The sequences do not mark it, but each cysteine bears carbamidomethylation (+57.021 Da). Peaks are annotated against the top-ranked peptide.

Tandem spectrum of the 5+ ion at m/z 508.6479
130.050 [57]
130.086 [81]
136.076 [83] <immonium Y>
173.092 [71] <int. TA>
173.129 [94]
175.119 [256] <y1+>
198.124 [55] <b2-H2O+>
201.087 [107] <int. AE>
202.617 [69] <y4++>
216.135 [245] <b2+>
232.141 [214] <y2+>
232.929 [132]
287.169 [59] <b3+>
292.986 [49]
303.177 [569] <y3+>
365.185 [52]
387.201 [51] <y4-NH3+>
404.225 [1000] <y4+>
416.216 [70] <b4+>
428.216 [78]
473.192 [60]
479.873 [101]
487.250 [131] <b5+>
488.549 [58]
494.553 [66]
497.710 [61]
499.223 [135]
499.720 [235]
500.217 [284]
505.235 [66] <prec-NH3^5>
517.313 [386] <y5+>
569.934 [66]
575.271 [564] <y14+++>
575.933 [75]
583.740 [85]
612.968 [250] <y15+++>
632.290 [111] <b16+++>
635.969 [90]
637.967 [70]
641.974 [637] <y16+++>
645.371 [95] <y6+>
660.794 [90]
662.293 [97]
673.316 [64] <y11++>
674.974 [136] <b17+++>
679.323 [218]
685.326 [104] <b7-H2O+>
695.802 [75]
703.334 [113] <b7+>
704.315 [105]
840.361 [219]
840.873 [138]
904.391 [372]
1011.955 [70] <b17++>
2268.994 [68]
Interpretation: SKAEAESLYQSKYEELQITAGR, carrying a calcium ion in place of two protons (+37.947 Da) at an undetermined site
Estimated probability: 90%
Source protein: Keratin, type II cytoskeletal 1 (KRT1, P04264)
Organism: Homo sapiens
Measured neutral mass: 2538.203 Da

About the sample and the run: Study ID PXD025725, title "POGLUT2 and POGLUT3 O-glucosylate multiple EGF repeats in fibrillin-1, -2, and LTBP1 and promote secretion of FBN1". Species sampled: Homo sapiens. Conditions of this sample: strain: HEK293T; material: recombinant protein purified from conditioned medium; genotype: wild type; protein: FBN2 N-terminal fragment. Digestion of the proteins employed trypsin. Peptides were fragmented with HCD and the spectra were recorded on Q Exactive.